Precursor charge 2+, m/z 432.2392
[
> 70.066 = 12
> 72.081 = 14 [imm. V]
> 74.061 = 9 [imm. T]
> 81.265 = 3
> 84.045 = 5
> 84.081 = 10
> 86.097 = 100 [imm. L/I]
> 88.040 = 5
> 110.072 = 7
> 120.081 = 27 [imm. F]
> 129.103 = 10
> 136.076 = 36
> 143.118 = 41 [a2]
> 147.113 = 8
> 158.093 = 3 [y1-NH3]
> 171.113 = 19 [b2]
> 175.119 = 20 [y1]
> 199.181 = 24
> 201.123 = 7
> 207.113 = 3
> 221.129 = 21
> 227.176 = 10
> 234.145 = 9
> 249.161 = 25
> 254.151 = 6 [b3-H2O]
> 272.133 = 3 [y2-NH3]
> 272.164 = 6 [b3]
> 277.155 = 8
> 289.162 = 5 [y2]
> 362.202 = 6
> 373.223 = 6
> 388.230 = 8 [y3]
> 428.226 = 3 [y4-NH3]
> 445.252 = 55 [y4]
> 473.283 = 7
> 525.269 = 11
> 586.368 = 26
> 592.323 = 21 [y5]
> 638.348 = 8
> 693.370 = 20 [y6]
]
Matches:
  GLTFGVNR (firm)
Elemental formula: C38H62N12O11
Theoretical neutral mass: 862.4661 Da
Mass error: -2.6 ppm
Share of listed intensity explained: 57%
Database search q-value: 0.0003
Protein match: Uncharacterized protein (SMACR_01630, A0A8S8ZWR4)
Taxon: Sordaria macrospora

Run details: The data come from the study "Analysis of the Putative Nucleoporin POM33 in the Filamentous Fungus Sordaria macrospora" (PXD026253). Organism of origin: Sordaria macrospora. Proteolysis was carried out with trypsin. Spectra from Q Exactive HF. Processing: isotope clusters collapsed and converted to charge 1; other peaks left as measured.